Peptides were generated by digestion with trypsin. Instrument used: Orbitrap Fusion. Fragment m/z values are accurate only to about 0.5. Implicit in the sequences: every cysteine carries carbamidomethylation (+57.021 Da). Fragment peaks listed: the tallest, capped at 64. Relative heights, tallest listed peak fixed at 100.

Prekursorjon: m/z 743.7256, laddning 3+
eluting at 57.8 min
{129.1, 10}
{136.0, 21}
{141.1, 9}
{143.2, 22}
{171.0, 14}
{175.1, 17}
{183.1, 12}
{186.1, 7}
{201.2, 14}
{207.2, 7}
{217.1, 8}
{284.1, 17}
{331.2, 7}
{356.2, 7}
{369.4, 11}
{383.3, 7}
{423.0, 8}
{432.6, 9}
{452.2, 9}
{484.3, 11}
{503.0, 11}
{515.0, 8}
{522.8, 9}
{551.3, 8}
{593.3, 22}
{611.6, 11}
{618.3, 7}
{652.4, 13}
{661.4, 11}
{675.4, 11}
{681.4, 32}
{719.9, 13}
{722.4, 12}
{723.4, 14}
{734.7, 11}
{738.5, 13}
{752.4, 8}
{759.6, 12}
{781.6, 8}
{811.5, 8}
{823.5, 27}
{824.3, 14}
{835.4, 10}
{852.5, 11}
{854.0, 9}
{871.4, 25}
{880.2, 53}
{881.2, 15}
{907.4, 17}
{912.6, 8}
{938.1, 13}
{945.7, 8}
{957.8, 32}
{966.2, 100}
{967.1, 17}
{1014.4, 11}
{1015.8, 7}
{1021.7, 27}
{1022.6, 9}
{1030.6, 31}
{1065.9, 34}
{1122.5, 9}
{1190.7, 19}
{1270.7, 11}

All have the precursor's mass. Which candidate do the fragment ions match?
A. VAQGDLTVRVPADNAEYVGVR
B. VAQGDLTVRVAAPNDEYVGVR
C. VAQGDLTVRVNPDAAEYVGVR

It's A: VAQGDLTVRVPADNAEYVGVR. Tally of matched b and y ions: 15 for A, 12 for B and 13 for C.

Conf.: 99%
Peak labels: 175.1 [y1], 331.2 [y3], 593.3 [y5], 722.4 [y6], 907.4 [y8], 723.4 [y13 2+], 823.5 [y15 2+], 880.2 [y16 2+], 966.2 [y18 2+], 1065.9 [y20 2+], 171.0 [b2], 356.2 [b4], 136.0 [immonium Y]